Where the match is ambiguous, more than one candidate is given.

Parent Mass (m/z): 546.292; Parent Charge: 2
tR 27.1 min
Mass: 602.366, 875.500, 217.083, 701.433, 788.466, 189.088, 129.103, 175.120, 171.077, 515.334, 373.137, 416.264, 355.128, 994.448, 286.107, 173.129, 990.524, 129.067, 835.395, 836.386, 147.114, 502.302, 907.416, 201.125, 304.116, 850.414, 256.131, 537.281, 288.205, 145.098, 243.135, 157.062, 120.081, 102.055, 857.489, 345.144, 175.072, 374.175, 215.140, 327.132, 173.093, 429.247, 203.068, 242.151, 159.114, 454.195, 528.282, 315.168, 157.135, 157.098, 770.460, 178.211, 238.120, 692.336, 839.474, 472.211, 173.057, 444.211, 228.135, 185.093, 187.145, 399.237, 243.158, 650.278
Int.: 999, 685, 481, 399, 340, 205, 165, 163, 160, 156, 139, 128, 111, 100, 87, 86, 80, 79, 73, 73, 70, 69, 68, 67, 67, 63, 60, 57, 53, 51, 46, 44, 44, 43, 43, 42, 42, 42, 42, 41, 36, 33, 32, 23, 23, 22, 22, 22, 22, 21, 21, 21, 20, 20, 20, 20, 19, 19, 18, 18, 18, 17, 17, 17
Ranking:
1) TDSSVSVQLR (0.99)
Formula: C44H78N14O18
Monoisotopic mass: 1090.5619 Da
Share of listed intensity explained: 69%
Cleavages seen: 9 of 9
Precursor neutral mass: 1090.569 Da
Stretches of unproven order: none
Assigned peaks: {"175.120": "y1", "288.205": "y2", "416.264": "y3", "515.334": "y4", "602.366": "y5", "701.433": "y6", "788.466": "y7", "875.500": "y8", "990.524": "y9", "217.083": "b2", "304.116": "b3", "399.237": "y3-NH3", "770.460": "y7-H2O", "857.489": "y8-H2O", "429.247": "y8-H2O++", "286.107": "b3-H2O", "373.137": "b4-H2O", "472.211": "b5-H2O", "189.088": "a2", "537.281": "parent-H2O++", "157.062": "internal SS-H2O", "175.072": "internal SS", "203.068": "internal DS", "228.135": "internal VQ", "242.151": "internal QL", "315.168": "internal SVQ"}

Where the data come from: Conditions of this sample: run type: standard; material: synthetic tryptic peptide pool. Mass spectrometer: Orbitrap Fusion ETD. Fragmentation method: HCD. The sample consists of synthetic peptides.